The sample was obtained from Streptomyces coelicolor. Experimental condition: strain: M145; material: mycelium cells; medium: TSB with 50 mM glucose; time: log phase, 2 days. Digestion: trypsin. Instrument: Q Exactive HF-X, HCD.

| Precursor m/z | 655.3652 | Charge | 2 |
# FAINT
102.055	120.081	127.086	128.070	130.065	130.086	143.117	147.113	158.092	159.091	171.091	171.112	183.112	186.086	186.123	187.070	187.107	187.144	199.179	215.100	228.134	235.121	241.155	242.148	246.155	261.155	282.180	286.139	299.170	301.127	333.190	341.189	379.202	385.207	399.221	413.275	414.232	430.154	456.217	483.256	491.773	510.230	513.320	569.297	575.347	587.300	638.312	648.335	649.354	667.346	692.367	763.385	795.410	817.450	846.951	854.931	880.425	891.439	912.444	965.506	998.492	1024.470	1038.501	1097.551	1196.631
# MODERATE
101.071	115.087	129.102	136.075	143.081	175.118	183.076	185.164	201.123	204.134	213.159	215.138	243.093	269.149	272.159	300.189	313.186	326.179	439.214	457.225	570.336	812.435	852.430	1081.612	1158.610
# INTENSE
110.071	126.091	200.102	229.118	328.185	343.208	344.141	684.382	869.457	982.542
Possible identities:
#1 LDVLGQNGK[+42.0106]PAR | confident
Mods: acetylation on K9; Precursor mass error: +0.6 ppm; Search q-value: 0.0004; Source protein: Proline--tRNA ligase (proS, Q9KYR6); Protein positions: 429-440
Peak annotations: y8 (869.457), K(ac)-NH3 immonium (126.091), b3 (328.185), y3 (343.208), b2 (229.118), y9 (982.542), y6 (684.382), y1 (175.118), y5 (570.336), y7 (812.435), y8-NH3 (852.430), internal-VL-CO (185.164), a2 (201.123), internal-VL (213.159), a3 (300.189), y10 (1081.612), Q immonium (101.071), y3-NH3 (326.179), internal-DV-CO (187.107), y7-NH3 (795.410), internal-GQ (186.086), internal-GK[+42.0106] (228.134), K(ac) immonium (143.117), internal-DV (215.100), internal-LG (171.112), internal-DVLG (385.207), y6-NH3 (667.346), y11 (1196.631), y9-NH3 (965.506), internal-LGQ (299.170), y9²⁺ (491.773), y1-NH3 (158.092), y9-NH3²⁺ (483.256), y2 (246.155)